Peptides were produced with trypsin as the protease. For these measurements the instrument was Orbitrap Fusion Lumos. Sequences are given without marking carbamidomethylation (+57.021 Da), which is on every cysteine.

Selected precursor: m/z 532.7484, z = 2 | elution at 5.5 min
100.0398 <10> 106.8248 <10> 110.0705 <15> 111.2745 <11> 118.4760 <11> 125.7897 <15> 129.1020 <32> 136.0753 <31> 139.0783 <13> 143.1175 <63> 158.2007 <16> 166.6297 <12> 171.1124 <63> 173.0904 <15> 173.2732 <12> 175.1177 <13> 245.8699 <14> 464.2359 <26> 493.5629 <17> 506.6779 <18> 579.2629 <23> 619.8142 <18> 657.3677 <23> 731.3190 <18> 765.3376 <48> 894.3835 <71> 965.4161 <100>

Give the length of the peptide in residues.
Residues: 9.

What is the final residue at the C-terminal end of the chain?
Lysine (K).

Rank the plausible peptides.
1. VAEWDSTEK (prob. 0.99)

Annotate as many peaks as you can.
129.1020 → y1-H2O
143.1175 → a2
171.1124 → b2
464.2359 → y4
579.2629 → y5
765.3376 → y6
894.3835 → y7
965.4161 → y8

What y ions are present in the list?
y4, y5, y6, y7 and y8.

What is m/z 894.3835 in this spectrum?
For m/z 894.3835, the assignment is y7: the last 7 residues (EWDSTEK), charge 1+.

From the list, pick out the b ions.
b2.